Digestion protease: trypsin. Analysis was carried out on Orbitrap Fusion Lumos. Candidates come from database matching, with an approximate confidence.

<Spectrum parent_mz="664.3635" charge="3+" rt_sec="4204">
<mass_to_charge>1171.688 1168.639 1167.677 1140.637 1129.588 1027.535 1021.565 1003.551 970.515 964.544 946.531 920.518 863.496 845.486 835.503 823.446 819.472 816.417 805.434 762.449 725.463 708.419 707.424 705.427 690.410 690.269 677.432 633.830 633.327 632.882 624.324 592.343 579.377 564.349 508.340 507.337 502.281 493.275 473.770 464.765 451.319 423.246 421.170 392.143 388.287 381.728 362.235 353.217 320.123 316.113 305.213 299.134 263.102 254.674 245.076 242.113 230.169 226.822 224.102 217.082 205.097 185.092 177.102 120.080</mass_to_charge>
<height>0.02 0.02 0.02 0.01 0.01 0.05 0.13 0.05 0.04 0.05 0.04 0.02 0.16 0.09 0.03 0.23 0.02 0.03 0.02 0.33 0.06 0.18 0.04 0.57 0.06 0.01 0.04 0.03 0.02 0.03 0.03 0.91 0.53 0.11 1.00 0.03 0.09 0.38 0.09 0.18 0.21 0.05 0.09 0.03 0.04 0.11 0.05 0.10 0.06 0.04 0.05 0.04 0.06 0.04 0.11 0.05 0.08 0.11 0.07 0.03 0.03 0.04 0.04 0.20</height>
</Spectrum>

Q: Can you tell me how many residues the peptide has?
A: It contains 14 residues.

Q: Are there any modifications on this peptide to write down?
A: Yes. To be listed: a TMTpro tag on the N-terminus and a TMTpro tag on K14.

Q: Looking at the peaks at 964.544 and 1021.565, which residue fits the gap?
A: The interval measures 57.021 and matches glycine (G), residue mass 57.021.

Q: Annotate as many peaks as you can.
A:
y1	451.319
y2	508.340
y2++	254.674
y3	579.377
y4	708.419
y5	823.446
y6	970.515
y7	1027.535
b1	362.235
b2	493.275
b3	592.343
b4	705.427
b5	762.449
b6	863.496
b7	964.544
b8	1021.565
b9	1168.639
y4-H2O	690.410
y5-H2O	805.434
b6-H2O	845.486
b7-H2O	946.531
b8-H2O	1003.551
a3	564.349
a4	677.432
a6	835.503
a9	1140.637
internal GF-CO	177.102
internal GF	205.097
internal DE-CO	217.082
internal DE	245.076
internal FD	263.102
internal DEA	316.113
internal GFD	320.123
internal FDE	392.143
internal TGFD	421.170
immonium F	120.080
tag ion	305.213

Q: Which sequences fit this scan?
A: [+304.2071]-GMVIGTTGFDEAGK[+304.2071] (99%)

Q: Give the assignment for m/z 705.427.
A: At m/z 705.427: b4, corresponding to the first 4 residues (GMVI), charge 1+.